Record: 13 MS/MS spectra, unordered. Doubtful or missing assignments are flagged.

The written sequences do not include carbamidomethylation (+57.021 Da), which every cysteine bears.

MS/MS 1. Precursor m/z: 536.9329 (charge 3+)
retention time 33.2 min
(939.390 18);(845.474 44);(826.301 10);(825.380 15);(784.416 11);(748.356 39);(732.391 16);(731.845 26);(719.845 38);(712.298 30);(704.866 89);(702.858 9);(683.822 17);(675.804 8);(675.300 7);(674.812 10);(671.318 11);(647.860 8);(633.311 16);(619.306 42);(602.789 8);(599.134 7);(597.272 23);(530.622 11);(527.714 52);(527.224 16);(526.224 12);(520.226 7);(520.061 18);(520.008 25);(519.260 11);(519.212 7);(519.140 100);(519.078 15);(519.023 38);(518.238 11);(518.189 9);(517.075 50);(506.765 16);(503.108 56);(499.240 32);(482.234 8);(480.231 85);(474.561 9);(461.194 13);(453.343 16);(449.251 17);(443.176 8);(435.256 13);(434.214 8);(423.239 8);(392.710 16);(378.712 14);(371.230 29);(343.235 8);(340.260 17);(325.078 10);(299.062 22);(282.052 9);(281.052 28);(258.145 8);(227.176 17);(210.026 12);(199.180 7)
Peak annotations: 480.231 y12+++ | 748.356 y13++ | 719.845 y12++ | 499.240 y13+++ | 712.298 y6 | 731.845 b13++ | 597.272 y5 | 449.251 b8++ | 392.710 b7++ | 506.765 b9++ | 825.380 y7 | 784.416 b7 | 671.318 y11++ | 602.789 y10++
Hits:
* IGPHLEHLDMFGDK | confident, 99%
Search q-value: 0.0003 | Species: Staphylococcus aureus

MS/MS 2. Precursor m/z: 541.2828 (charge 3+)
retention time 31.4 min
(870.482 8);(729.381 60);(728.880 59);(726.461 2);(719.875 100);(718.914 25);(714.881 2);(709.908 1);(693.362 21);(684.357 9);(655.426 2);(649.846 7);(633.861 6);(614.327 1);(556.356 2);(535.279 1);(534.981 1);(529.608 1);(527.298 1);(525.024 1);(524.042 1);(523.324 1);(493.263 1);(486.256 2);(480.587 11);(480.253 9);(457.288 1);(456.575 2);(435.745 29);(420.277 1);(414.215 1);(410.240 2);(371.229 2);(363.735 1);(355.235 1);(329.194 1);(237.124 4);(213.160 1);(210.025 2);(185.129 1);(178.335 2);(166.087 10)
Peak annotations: 719.875 b14-H2O++ | 729.381 b14++ isotope | 728.880 b14++ | 693.362 b13++ | 166.087 y1 | 684.357 b13-H2O++ | 649.846 b12++ | 237.124 y2 | 614.327 b11++ | 535.279 precursor-H2O+++ | 185.129 b2
Hits:
* ALILHADHELNASAF | leaning, 75%

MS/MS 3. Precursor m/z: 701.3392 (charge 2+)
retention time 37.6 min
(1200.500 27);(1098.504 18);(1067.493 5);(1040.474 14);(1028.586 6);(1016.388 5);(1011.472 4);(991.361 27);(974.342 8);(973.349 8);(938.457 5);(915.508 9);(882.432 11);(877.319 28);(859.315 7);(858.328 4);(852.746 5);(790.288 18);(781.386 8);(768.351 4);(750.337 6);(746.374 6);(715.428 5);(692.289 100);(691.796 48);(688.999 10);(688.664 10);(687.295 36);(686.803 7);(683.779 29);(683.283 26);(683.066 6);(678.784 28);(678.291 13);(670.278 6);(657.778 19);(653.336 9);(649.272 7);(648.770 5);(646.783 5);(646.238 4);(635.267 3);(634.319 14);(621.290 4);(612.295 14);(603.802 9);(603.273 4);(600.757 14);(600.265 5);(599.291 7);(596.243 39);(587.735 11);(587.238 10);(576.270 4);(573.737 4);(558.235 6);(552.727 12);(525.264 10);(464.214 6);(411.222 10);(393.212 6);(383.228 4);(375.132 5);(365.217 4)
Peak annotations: 1098.504 y10 | 634.319 y6 | 882.432 y8 | 781.386 y7 | 599.291 y11++ | 464.214 y4 | 750.337 b7-H2O | 1067.493 b10 | 938.457 b9 | 1011.472 y9 | 768.351 b7 | 621.290 b6 | 603.273 b6-H2O
Hits:
* GFVSETFGIEGMK | fairly confident, 90%
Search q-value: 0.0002 | Species: Staphylococcus aureus

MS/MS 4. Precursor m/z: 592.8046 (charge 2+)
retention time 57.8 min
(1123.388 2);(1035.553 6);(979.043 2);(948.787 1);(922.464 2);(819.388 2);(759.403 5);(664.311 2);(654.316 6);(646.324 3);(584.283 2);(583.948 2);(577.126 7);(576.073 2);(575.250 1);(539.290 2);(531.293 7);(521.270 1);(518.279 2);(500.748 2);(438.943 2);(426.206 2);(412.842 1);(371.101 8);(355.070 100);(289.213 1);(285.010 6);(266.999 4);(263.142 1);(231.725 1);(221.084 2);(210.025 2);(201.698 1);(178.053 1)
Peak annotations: 531.293 b5 | 654.316 y5 | 1035.553 b9 | 759.403 b7 | 646.324 b6 | 539.290 y4 | 426.206 y3 | 922.464 b8 | 263.142 y2
Hits:
* AIQFADIYLM | confident, 99%
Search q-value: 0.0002 | Species: Staphylococcus aureus

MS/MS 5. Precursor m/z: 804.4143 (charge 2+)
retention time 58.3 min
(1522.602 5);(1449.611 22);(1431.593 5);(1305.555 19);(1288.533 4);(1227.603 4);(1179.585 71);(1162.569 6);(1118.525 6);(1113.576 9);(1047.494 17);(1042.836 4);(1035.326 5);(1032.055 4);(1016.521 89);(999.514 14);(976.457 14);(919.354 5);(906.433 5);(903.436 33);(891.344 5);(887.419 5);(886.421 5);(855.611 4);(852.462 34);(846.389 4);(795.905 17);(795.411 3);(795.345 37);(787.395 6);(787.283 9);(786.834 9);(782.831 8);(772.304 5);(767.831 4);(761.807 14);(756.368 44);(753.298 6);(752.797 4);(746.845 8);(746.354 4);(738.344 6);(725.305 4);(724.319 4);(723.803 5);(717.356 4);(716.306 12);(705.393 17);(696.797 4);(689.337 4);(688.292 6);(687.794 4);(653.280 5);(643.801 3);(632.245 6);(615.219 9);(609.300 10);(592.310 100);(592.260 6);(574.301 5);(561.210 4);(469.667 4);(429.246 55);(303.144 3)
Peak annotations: 592.310 y5 | 1016.521 b9 | 1179.585 b10 | 429.246 y4 | 756.368 b7 | 852.462 y7 | 903.436 b8 | 795.905 precursor-NH3++ | 705.393 y6 | 609.300 b6 | 1113.576 y9 | 795.411 precursor-H2O++
Hits:
* LN(-17.03)GLNNFFIYPGQK | leaning, 65%

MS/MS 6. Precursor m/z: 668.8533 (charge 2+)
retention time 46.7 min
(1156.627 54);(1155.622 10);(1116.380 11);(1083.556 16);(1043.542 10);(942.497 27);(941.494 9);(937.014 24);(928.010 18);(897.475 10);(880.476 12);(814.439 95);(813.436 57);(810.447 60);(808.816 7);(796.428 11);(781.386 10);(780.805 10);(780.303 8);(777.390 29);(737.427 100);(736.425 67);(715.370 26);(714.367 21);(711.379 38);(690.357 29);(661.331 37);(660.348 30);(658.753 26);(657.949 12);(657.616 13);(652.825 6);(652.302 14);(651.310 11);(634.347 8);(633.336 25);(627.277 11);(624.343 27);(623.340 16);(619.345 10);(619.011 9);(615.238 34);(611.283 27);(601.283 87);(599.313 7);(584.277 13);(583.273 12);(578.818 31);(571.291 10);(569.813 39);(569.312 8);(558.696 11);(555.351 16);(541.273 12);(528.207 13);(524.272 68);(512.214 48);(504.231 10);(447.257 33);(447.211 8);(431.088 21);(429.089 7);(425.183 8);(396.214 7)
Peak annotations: 601.283 b6 | 524.272 y4 | 736.425 y6 | 813.436 b8 | 714.367 b7 | 623.340 y5 | 583.273 b6-H2O | 1155.622 b11 | 941.494 b9 | 396.214 y3
Hits:
* LESDGVLVQTLY | fairly confident, 85%
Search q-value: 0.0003

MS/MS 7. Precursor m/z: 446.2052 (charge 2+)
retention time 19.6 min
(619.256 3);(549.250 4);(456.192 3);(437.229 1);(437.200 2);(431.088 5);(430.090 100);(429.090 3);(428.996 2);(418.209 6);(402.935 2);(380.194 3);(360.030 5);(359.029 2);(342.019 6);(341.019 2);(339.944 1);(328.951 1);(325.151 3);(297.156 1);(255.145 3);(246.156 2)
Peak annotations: 418.209 y3 | 549.250 y4 | 325.151 b3-H2O | 255.145 y2 | 619.256 b5-H2O | 456.192 b4-H2O | 437.200 precursor-H2O++
Hits:
* ENVMYVH | fairly confident, 95%
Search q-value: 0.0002 | Species: Staphylococcus aureus

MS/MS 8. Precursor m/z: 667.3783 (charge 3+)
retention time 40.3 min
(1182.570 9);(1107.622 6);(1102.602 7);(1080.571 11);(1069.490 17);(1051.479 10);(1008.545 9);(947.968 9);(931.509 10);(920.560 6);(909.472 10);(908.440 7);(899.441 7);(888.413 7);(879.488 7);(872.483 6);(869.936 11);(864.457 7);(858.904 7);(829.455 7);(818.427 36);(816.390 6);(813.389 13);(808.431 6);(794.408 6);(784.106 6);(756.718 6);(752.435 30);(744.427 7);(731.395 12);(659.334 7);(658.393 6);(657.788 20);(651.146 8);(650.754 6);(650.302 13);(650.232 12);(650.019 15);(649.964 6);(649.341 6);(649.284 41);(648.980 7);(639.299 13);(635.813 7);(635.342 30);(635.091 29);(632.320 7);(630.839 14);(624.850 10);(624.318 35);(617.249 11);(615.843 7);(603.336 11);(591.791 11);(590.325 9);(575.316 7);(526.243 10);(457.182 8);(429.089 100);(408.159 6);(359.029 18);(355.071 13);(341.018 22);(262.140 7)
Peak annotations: 752.435 y6 | 1080.571 y10 | 624.850 b13++ | 590.325 y11++ | 575.316 b12++ | 615.843 b13-H2O++ | 829.455 b16++ | 920.560 b9
Hits:
* ITALHTALVN(+0.98)GGVFVYVPK | doubtful, 25%

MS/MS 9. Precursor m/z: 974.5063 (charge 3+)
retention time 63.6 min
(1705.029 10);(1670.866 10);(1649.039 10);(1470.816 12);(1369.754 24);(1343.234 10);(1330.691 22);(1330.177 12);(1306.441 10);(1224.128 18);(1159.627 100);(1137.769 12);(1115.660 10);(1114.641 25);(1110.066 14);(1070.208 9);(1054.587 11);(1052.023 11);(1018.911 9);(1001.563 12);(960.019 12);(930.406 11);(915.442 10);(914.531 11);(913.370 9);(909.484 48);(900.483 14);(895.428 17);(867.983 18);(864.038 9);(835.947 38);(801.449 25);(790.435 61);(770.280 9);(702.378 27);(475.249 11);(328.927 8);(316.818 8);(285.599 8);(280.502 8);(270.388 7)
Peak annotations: 702.378 y6 | 801.449 y7 | 1114.641 y10 | 1001.563 y9 | 475.249 y4 | 914.531 y8
Hits:
* IVCLNESVDFSEINSVLSLVNLNVDK via the M+1 peak | tentative, 60%

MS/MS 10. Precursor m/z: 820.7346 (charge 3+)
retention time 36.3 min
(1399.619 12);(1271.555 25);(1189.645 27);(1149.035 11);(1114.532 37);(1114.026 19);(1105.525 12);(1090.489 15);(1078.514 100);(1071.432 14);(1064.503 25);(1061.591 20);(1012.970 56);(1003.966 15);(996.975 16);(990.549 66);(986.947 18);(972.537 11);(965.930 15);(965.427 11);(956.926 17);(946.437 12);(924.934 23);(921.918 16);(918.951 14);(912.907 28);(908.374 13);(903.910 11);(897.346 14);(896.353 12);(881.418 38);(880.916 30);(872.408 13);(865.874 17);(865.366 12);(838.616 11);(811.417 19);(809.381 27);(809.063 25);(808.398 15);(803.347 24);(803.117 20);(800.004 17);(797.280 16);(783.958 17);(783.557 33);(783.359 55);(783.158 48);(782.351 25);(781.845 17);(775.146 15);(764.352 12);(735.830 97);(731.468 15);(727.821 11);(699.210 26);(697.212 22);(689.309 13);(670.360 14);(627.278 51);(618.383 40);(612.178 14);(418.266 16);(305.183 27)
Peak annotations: 990.549 y10 | 618.383 y6 | 1189.645 y12 | 305.183 y3 | 1271.555 b13 | 1061.591 y11 | 418.266 y4 | 731.468 y7 | 1071.432 b11 | 908.374 b10 | 1399.619 b14 | 972.537 y10-H2O
Hits:
* PSTNSGGGSYYTVQAGDSLSLIASK | fairly confident, 90%
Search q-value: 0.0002

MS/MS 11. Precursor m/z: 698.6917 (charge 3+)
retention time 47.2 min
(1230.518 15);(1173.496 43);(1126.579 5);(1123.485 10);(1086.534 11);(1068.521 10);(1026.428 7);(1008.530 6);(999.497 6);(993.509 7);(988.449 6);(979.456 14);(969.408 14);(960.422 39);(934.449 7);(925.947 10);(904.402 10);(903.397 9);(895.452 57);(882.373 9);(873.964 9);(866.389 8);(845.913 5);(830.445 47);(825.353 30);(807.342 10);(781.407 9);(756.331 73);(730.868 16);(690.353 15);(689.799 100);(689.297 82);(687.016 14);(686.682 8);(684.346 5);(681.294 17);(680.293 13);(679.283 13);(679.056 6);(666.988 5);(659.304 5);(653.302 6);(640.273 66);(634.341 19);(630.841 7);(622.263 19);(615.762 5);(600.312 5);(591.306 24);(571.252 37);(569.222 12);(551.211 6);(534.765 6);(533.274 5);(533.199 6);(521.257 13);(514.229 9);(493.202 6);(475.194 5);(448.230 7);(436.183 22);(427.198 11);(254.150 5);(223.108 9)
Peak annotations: 895.452 y8 | 634.341 y6 | 521.257 y5 | 1086.534 b10 | 1068.521 b10-H2O | 781.407 y7 | 934.449 y17++ | 448.230 y8++ | 999.497 b9 | 1008.530 y9
Hits:
* LLEVDDSLNSINFIDSTAK | fairly confident, 90%
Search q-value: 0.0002

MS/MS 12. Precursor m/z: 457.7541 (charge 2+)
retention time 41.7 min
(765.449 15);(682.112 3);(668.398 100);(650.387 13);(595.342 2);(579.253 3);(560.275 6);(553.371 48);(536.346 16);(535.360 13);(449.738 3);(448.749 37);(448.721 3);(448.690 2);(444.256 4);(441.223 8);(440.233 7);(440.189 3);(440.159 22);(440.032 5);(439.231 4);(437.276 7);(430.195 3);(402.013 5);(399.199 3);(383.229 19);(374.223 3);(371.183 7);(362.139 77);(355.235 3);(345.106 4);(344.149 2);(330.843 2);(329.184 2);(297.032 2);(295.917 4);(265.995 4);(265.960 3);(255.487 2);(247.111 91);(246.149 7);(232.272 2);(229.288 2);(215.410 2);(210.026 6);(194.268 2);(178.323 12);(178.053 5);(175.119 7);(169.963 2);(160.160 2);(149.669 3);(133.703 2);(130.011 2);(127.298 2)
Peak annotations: 668.398 b6 | 247.111 y2 | 362.139 y3 | 553.371 b5 | 448.749 precursor-H2O++ | 536.346 b5-NH3 | 765.449 b7 | 650.387 b6-H2O | 535.360 b5-H2O | 437.276 b4-NH3 | 560.275 y5 | 355.235 b3
Hits:
* QIIVVDPM | fairly confident, 90%
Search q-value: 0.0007 | Species: Staphylococcus aureus

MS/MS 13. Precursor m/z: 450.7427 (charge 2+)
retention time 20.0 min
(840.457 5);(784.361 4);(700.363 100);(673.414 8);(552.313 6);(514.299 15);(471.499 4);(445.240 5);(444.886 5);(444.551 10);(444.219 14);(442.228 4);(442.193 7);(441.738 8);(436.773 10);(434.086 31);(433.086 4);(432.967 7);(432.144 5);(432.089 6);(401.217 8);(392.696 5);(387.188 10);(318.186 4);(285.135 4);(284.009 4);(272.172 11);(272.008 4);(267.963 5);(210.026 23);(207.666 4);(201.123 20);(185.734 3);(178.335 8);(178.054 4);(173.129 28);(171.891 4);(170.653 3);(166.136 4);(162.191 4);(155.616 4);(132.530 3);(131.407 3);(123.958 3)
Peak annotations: 700.363 y6 | 173.129 a2 | 201.123 b2 | 514.299 y4 | 272.172 y2 | 387.188 b4 | 401.217 y3 | 441.738 precursor-H2O++ | 442.228 precursor-NH3++
Hits:
* SIGELEPR | fairly confident, 95%
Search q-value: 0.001 | Species: Staphylococcus aureus

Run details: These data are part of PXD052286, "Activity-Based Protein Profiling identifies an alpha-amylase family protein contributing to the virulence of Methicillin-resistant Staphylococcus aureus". Sample: Staphylococcus aureus. Sample conditions: strain: USA300 JE2; material: cells; medium: tryptic soy agar with 100 mM MgCl2; time: 24 h growth; extract: streptavidin enrichment of probe-labelled proteins. Proteins were cut into peptides with trypsin. Peptides were fragmented with CID and the spectra were recorded on LTQ Orbitrap.